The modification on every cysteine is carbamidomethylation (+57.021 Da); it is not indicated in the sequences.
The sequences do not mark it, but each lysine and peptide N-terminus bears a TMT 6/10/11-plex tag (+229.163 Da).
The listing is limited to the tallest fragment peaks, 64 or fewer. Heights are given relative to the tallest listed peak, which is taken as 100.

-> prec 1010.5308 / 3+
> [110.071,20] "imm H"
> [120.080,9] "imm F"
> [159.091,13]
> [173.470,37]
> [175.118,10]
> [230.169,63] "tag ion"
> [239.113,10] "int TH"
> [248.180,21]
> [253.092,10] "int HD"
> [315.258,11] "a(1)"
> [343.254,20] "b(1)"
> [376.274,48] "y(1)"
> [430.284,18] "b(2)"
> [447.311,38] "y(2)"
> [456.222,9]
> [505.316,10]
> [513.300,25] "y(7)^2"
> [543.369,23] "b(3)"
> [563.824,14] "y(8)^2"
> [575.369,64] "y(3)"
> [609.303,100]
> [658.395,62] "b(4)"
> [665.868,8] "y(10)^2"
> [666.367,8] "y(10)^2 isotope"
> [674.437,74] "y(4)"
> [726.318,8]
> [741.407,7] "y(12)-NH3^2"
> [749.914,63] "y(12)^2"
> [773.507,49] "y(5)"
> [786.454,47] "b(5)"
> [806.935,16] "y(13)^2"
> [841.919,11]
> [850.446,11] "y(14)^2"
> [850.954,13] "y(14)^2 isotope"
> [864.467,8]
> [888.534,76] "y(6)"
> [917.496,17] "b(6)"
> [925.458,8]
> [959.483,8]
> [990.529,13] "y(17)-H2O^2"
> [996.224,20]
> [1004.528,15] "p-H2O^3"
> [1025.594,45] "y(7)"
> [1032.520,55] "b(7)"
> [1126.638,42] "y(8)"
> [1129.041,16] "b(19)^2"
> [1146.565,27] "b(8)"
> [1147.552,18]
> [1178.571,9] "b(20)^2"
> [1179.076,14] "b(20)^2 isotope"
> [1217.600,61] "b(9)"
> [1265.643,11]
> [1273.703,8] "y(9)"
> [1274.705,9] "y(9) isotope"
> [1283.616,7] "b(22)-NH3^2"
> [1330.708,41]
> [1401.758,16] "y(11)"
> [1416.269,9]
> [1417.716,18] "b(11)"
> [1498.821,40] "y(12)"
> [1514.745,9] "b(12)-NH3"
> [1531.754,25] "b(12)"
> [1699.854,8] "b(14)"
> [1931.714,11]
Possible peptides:
1. LSIDQMDNALSNPAGFTHDVVQAK (99%)
Theoretical neutral mass: 3028.5694 Da; Mass error: +0.4 ppm; Explained intensity: 78%; Cleavages seen: 23 of 23; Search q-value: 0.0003; Organism: Chaetomium thermophilum; Order not fixed by the main ion series: none

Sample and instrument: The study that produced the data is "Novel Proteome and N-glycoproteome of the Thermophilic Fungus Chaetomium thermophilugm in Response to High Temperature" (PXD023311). Organism: Thermochaetoides thermophila. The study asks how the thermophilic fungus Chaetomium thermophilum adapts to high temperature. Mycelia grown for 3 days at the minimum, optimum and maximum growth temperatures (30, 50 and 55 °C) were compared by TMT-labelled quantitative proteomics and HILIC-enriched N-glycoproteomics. Experimental condition: strain: CGMCC 3.17990; material: mycelium; medium: CCM medium; time: 3 days growth; temperature: 30, 50 and 55 °C mixed in one TMT set; fraction: 6. The protein sample was treated with trypsin for digestion. MS2 spectra: HCD, acquired on Q Exactive Plus.